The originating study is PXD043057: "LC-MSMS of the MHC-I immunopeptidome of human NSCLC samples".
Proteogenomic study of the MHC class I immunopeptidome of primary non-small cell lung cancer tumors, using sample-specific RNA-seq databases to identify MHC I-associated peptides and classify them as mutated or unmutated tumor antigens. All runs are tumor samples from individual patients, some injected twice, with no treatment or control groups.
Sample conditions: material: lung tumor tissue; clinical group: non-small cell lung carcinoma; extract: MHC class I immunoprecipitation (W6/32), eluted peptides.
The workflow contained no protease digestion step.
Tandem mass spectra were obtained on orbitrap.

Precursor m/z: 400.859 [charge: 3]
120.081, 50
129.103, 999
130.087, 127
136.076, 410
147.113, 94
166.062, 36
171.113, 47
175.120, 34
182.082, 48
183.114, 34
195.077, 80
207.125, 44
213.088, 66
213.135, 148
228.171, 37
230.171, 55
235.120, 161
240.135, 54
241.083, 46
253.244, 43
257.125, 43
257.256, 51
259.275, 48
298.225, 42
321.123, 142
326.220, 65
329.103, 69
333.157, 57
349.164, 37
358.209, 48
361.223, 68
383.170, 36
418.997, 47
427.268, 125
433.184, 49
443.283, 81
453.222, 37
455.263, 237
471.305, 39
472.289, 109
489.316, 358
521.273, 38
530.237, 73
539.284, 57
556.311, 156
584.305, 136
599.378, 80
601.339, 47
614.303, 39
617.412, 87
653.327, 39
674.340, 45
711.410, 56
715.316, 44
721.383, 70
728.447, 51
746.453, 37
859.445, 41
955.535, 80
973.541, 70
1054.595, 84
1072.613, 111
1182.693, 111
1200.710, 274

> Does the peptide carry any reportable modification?
Negative.

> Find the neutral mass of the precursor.
(m/z − 1.00728) × 3 = 1199.555 Da.

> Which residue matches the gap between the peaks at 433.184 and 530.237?
gap=97.053; residue=proline (P); residue mass=97.053

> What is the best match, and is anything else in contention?
EEVKANPHNY
Confidence in the match: 99%

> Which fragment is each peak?
136.076 [Imm-Y]; 235.120 [b4-NH3^2]; 530.237 [y4]; 539.284 [b5-H2O]; 433.184 [y3]; 182.082 [y1]; 241.083 [b2-H2O]; 715.316 [y6]; 653.327 [b6-H2O]

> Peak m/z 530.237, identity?
It is y4 at m/z 530.237: the last 4 residues (PHNY), charge 1+.

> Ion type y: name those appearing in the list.
y1, y3, y4 and y6.

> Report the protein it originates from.
Crooked neck-like protein 1 (CRNKL1, Q9BZJ0), residues 482 to 491.